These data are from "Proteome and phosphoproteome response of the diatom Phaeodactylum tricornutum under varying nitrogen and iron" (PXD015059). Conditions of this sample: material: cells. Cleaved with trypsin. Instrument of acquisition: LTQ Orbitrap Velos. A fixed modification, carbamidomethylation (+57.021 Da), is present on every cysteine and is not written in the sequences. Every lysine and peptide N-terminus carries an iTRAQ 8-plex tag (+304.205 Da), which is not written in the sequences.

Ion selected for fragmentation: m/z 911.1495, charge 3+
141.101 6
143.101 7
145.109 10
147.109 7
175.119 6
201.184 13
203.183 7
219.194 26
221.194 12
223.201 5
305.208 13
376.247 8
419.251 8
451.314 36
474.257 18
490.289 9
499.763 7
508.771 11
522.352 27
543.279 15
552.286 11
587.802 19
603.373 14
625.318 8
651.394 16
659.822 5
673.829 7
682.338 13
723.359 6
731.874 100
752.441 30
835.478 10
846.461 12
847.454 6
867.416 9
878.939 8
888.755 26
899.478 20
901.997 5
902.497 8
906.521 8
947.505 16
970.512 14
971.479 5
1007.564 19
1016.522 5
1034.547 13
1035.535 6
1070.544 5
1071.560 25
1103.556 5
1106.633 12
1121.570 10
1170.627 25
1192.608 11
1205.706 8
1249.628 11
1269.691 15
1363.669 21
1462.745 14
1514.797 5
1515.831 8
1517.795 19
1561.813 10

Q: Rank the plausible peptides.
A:
1. NALENTSSAGNVVVTAM[Oxidation]TEAK - 0.99

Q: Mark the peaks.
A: 419.251: b1+ | 451.314: y1+ | 490.289: b2+ | 522.352: y2+ | 603.373: b3+ | 651.394: y3+ | 752.441: y4+ | 835.478: y5-CH4SO+ | 846.461: b5+ | 899.478: y5+ | 906.521: y6-CH4SO+ | 947.505: b6+ | 970.512: y6+ | 1007.564: y7-CH4SO+ | 1016.522: b7-H2O+ | 1034.547: b7+ | 1071.560: y7+ | 1103.556: b8-H2O+ | 1106.633: y8-CH4SO+ | 1121.570: b8+ | 1170.627: y8+ | 1192.608: b9+ | 1205.706: y9-CH4SO+ | 1249.628: b10+ | 1269.691: y9+ | 1363.669: b11+ | 1462.745: b12+ | 1561.813: b13+

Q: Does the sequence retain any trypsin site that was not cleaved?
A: No missed cleavages.

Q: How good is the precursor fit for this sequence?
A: Error in ppm: -1.9 (calculated m/z 911.1513).